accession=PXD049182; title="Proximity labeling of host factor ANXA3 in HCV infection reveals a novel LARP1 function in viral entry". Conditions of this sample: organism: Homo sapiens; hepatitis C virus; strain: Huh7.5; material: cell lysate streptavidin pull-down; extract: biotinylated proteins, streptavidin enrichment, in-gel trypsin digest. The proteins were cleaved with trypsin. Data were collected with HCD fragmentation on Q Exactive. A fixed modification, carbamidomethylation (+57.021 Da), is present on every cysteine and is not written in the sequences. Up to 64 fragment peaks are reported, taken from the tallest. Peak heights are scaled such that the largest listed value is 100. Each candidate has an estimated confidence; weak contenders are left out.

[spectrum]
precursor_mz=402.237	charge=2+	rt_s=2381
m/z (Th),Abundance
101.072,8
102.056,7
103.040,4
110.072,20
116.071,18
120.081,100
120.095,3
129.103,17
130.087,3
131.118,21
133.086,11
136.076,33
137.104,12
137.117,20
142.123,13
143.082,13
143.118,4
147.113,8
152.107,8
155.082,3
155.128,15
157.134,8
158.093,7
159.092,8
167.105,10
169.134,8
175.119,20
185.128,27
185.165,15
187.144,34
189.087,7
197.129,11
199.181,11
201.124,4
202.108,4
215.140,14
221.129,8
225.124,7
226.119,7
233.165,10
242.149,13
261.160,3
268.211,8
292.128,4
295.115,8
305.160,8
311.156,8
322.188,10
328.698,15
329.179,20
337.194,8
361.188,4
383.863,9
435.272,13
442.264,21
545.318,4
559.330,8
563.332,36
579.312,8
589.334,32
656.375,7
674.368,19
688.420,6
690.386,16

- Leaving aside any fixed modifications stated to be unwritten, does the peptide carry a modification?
  The answer is yes: a heavy SILAC label on R7.

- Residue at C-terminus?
  Arginine [R].

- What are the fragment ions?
  120.081 (imm. F), 185.128 (y1+), 187.144 (a2+), 197.129 (b2-H2O+), 215.140 (b2+), 225.124 (y2-NH3+), 242.149 (y2+), 329.179 (y3+), 442.264 (y4+), 589.334 (y5+), 690.386 (y6+)

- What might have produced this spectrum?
  LTFISGR(+10)
Confidence: 0.99

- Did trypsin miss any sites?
  There are none.

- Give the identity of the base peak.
  m/z 120.081: imm. F, the immonium ion of phenylalanine.

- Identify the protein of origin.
  Signal peptidase complex subunit 2 (SPCS2, Q15005, Homo sapiens), residues 174 to 180.

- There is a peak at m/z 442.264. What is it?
  The signal at m/z 442.264 is annotated y4+: the last 4 residues (ISGR), charge 1+.